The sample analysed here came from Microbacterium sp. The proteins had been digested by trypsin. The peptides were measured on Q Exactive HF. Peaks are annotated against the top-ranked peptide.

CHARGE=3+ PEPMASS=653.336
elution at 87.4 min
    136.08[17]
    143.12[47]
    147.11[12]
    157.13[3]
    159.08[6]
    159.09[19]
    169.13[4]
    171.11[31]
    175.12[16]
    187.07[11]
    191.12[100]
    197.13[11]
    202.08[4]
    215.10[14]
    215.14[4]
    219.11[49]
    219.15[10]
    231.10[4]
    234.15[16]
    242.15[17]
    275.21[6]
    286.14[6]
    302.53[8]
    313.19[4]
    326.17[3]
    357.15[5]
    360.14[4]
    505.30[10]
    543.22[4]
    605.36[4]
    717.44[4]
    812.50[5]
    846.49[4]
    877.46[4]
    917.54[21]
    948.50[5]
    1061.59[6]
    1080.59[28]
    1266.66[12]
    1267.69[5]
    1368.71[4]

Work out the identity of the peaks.
147.11 is y1; 275.21 is y2; 505.30 is y4; 717.44 is y6; 846.49 is y7; 917.54 is y8; 1080.59 is y9; 1266.66 is y10; 219.11 is b2; 191.12 is a2; 159.08 is int(AS); 187.07 is int(DA); 215.10 is int(VD); 231.10 is int(TE); 286.14 is int(VDA); 136.08 is Y immonium; 159.09 is W immonium

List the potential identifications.
AFVDASTWYAELVTEKK - firm, 99%
Likely interfering peptide: AVAAITEELLASAKEIDSK/3 at m/z 653.69, with 171.11 is b2; 234.15 is y2; 242.15 is b3; 313.19 is b4; 877.46 is y8; 948.50 is y9; 1061.59 is y10